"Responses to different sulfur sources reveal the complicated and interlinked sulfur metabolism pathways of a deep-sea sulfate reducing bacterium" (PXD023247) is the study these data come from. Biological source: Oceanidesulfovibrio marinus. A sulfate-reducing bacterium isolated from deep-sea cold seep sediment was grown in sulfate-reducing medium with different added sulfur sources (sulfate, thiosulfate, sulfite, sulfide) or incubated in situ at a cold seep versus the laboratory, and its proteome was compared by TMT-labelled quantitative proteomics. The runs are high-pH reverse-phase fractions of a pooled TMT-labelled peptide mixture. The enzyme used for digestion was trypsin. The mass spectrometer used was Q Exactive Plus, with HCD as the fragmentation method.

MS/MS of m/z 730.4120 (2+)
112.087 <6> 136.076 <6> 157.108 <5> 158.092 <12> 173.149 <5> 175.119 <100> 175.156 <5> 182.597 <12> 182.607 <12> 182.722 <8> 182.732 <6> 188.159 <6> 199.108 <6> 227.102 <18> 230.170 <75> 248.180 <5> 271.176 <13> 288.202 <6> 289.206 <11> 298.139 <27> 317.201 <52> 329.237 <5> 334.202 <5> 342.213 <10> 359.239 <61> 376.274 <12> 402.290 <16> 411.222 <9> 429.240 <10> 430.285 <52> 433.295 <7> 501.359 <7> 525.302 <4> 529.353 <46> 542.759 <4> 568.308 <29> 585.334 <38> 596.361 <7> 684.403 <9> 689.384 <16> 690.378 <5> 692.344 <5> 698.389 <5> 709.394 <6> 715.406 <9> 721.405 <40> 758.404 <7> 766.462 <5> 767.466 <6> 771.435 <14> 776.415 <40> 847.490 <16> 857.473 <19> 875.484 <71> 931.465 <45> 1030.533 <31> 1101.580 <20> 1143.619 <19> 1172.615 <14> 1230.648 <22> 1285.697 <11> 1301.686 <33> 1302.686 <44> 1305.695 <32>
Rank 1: [TMT6plex]-SLVC[Carbamidomethyl]SVPEALR
Confidence: very strong, 99%
Mods: a TMT 6/10/11-plex tag on the N-terminus and carbamidomethylation on C4 | Chemical formula: C60[13C]4H111N16[15N]O19S | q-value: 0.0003 | Observed mass: 1458.809 Da | Order taken from the database: P7-E8
Ions assigned: 175.119 (y1); 288.202 (y2); 359.239 (y3); 585.334 (y5); 684.403 (y6); 771.435 (y7); 931.465 (y8); 1030.533 (y9); 1143.619 (y10); 317.201 (b1); 430.285 (b2); 529.353 (b3); 689.384 (b4); 776.415 (b5); 875.484 (b6); 1101.580 (b8); 1172.615 (b9); 1285.697 (b10); 157.108 (y1-H2O); 158.092 (y1-NH3); 271.176 (y2-NH3); 342.213 (y3-NH3); 568.308 (y5-NH3); 758.404 (b5-H2O); 857.473 (b6-H2O); 289.206 (a1); 402.290 (a2); 501.359 (a3); 847.490 (a6); 721.405 (precursor-H2O++); 199.108 (PE-CO internal); 227.102 (PE internal); 298.139 (PEA internal); 411.222 (PEAL internal); 112.087 (imm. R-NH3); 230.170 (tag ion)